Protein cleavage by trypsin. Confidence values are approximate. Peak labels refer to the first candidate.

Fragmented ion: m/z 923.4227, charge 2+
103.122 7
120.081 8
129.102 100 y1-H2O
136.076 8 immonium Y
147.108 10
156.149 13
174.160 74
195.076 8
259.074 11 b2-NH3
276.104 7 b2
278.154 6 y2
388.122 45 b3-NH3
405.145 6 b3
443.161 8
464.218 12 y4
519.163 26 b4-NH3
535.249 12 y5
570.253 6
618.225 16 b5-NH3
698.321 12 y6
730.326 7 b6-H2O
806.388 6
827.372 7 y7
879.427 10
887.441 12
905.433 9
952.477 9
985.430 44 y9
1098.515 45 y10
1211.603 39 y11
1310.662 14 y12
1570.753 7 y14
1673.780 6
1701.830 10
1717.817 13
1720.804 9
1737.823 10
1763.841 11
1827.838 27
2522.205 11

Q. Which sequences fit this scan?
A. QM[Oxidation]EMVILGTEYAGEMK
Estimated probability: 0.99

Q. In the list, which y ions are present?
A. y2, y4, y5, y6, y7, y9, y10, y11, y12 and y14.